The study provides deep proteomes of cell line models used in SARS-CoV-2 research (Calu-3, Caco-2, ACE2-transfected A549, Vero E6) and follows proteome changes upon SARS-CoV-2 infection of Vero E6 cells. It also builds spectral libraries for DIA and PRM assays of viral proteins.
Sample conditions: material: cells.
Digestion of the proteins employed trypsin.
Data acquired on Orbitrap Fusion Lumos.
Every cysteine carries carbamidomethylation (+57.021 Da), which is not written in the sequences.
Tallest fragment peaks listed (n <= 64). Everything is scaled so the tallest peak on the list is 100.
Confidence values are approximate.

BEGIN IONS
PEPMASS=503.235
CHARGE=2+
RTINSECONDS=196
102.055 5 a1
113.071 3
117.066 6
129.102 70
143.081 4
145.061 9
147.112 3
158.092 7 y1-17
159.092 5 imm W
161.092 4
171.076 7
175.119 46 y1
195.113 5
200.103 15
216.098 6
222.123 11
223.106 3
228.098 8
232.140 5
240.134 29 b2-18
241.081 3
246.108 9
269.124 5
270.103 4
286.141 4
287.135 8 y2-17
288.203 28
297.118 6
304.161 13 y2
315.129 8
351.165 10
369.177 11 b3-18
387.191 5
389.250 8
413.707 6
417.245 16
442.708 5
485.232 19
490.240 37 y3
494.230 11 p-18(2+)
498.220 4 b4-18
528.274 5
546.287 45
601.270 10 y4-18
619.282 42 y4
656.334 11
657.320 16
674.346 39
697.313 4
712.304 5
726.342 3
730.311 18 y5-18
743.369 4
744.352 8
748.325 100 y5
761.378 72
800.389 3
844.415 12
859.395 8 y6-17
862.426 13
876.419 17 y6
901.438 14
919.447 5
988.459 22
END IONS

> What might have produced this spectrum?
EKEEWER
Assignment confidence: confident
Alternative assignments: none close
Probably co-isolated: SSAETNELR (2+, m/z 503.74): b3 246.11, y2 288.20, y3 417.25, y6 761.38, y8 919.45